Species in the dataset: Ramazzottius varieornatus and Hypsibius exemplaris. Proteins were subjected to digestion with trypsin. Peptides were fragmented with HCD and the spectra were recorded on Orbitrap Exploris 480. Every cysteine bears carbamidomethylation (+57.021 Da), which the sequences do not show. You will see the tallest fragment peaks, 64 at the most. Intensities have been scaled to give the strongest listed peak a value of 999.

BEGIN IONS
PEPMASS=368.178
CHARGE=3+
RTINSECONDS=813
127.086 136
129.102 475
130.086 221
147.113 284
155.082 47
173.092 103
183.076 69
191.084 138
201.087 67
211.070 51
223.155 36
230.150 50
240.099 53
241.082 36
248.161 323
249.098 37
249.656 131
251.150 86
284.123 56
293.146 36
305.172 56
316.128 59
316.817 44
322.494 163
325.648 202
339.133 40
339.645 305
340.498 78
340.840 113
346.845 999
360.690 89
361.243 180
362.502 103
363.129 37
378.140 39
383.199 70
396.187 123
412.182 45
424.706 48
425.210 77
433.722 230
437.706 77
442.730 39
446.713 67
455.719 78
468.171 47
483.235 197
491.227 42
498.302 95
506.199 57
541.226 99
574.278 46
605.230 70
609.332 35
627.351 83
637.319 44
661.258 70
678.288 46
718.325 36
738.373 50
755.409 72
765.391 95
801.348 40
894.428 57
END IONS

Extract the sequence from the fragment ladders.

The precursor sits at m/z 368.178 with charge 3+, so the neutral mass is 1101.512 Da.

From a start of water plus a proton (19.018), the y ions read from the C-terminal end:
y1 147.113: +128.095 = K
y2 248.161: +101.048 = T
y3 361.243: +113.082 = L/I
y4 498.302: +137.059 = H
y5 627.351: +129.049 = E
y6 755.409: +128.058 = Q
From the last y ion to the whole peptide (MH+): 347.11 = a gap, not read here

The steps fix [347.11 Da]QEHLTK, where a mass stands for residues that they leave open. L stands for leucine or isoleucine, which have the same mass.

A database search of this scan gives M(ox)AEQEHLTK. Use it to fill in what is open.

M(ox)AE weighs 347.115, for the gap of 347.11.
Calculated mass 1101.512 Da; observed 1101.512 Da.

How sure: very high, 99%
Annotation:
p-CH4SO^3+	346.845
y1-H2O	129.102
y2	248.161
y1	147.113
y7-H2O^2+	433.722
y1-NH3	130.086
y3	361.243
a2	191.084
y4^2+	249.656
p-NH3^3+	362.502
b5-CH4SO	541.226
y4	498.302
y5	627.351
y6	755.409
b5	605.230
b3-CH4SO	284.123
y5-H2O^2+	305.172
y2-H2O	230.150
y6-NH3	738.373
b2-CH4SO	155.082
b6-CH4SO	678.288
b4-CH4SO	412.182
y7^2+	442.730
b6-NH3^2+	363.129
y5-H2O	609.332